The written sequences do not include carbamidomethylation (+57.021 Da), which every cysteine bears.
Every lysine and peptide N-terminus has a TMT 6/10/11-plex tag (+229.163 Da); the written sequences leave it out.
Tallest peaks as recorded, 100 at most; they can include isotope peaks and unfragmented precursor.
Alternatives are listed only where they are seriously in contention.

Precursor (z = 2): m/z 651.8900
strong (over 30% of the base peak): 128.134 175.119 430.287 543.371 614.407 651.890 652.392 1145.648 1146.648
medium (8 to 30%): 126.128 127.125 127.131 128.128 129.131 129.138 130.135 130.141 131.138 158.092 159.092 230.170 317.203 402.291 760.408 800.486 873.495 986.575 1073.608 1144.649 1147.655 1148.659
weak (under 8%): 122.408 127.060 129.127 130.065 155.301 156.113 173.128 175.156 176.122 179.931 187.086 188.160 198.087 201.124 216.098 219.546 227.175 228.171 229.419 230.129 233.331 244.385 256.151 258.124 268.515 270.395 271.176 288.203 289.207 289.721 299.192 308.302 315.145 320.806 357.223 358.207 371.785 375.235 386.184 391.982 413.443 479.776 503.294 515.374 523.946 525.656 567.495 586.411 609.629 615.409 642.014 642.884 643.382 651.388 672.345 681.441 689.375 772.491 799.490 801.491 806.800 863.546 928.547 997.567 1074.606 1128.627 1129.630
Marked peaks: y1 175.119 | y2 288.203 | y3 375.235 | y4 503.294 | y5 689.375 | y6 760.408 | y7 873.495 | y8 986.575 | b1 317.203 | b2 430.287 | b3 543.371 | b4 614.407 | b5 800.486 | b6 928.547 | y1-NH3 158.092 | y2-NH3 271.176 | y3-H2O 357.223 | y3-NH3 358.207 | y5-NH3 672.345 | b7-H2O 997.567 | a1 289.207 | a2 402.291 | a3 515.374 | a4 586.411 | a5 772.491 | prec-H2O++ 642.884 | prec-NH3++ 643.382 | prec++ 651.890 | internal-SL-CO 173.128 | internal-QS-H2O 198.087 | internal-SL 201.124 | internal-QS 216.098 | internal-LL 227.175 | internal-AW-CO 230.129 | internal-AW 258.124 | internal-WQ 315.145 | internal-AWQ 386.184 | immonium W 159.092 | whole tag 230.170 | reporter ion 126.128 | reporter ion 127.125 | reporter ion 127.131 | reporter ion 128.128 | reporter ion 128.134 | reporter ion 129.127 | reporter ion 129.131 | reporter ion 129.138 | reporter ion 130.135 | reporter ion 130.141 | reporter ion 131.138 | y1 M+1 176.122 | b4 M+1 615.409 | prec++ M+1 652.392 | b5 M+1 801.491
Peptide matches:
* SLLAWQSLR (0.99)
Mods: only the fixed ones
Molecular formula: C57[13C]4H100N15[15N]O15
Theoretical neutral mass: 1301.7659 Da
Error: -0.3 ppm
Matched intensity: 75%
Bond coverage: 8 of 8
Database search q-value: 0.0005
Source protein: Plectin (PLEC, Q15149)
Protein positions: 1029-1037
Taxon: Homo sapiens
Measured neutral mass: 1301.765 Da

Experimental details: Material from Homo sapiens was analysed. The proteins underwent trypsin digestion. MS/MS on Q Exactive, fragmentation by HCD.